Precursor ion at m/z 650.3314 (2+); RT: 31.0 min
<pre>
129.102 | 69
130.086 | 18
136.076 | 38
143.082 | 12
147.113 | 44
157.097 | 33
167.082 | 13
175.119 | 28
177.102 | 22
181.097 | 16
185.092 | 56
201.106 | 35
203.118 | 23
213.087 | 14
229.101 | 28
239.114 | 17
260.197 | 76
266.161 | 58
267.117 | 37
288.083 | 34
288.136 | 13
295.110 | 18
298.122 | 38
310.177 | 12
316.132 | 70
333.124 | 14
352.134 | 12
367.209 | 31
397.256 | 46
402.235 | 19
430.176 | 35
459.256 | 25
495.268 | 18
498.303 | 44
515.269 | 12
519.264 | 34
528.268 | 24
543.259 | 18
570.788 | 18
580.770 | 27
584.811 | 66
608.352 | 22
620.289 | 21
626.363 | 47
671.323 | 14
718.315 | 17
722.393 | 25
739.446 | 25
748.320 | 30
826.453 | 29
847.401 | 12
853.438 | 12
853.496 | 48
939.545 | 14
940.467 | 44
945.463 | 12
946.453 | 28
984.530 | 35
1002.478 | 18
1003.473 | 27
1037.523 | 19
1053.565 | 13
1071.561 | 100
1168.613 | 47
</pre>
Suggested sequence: MPSMNIQTHKI - 99%
Chemical formula: C55H94N16O16S2
Calculated mass: 1298.6475 Da
Explained intensity: 45%
Protein match: Neuroblast differentiation-associated protein AHNAK (AHNAK, Q09666)
Organism: Homo sapiens
Measured neutral mass: 1298.648 Da
Order not shown by the fragments: K10-I11
Fragment ions: a2 201.106; b2 229.101; y2 260.197; a3 288.136; b3-H2O 298.122; b3 316.132; internal SMN 333.124; internal THK 367.209; y3 397.256; internal PSMN 430.176; internal QTHK 495.268; y4 498.303; internal PSMNI 543.259; y10²⁺ 584.811; y5-H2O 608.352; y5 626.363; internal PSMNIQ 671.323; y6 739.446; y7 853.496; y8 984.530; y9 1071.561; y10 1168.613

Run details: Source organism: Homo sapiens. Sample conditions: clinical group: histologically normal; time: adult; material: monocytes; extract: basic reversed-phase peptide fractionation; method: basic reversed-phase fractionation, LTQ Orbitrap Elite; fraction: 14. Fragmentation by HCD.